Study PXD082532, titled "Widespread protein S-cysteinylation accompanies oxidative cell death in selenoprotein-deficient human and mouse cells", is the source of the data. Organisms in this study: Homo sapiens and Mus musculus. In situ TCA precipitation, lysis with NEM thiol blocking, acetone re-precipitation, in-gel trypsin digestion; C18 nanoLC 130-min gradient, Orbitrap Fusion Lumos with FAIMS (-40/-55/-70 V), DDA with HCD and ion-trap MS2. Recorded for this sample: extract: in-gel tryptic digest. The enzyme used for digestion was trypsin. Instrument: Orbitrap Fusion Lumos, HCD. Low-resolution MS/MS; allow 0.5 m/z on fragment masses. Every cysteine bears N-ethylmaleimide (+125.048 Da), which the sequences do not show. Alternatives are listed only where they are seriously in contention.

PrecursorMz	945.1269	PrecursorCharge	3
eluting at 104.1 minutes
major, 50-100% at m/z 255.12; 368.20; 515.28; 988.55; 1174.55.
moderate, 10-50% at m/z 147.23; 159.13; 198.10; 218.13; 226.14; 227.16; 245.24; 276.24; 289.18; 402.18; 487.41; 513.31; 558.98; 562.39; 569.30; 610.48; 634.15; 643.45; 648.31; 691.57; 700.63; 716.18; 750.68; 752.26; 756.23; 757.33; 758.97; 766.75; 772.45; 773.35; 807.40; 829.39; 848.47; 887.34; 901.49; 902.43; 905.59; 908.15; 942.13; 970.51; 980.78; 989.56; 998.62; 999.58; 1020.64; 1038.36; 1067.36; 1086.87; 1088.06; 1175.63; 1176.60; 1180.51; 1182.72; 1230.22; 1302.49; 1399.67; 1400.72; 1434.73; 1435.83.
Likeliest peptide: [Delta:H(2)C(2)]-VELFFKDDANNDPQWSEEQLIAAK (0.70); alternatively other (0.30)
Peak annotations: 147.23 (y1); 159.13 (imm W); 218.13 (y2); 255.12 (b2); 289.18 (y3); 368.20 (b3); 402.18 (y4); 515.28 (b4 or y5); 643.45 (y6); 691.57 (y12-H2O++); 700.63 (y12++); 766.75 (b13++); 772.45 (y7); 901.49 (y8); 902.43 (y8 isotope); 905.59 (b7); 970.51 (y9-H2O); 988.55 (y9); 989.56 (y9 isotope); 1020.64 (b8); 1086.87 (y19++ or b18-H2O++); 1174.55 (y10); 1175.63 (y10 isotope); 1302.49 (b11-NH3 or y11); 1399.67 (y12); 1434.73 (b12); 1435.83 (b12 isotope)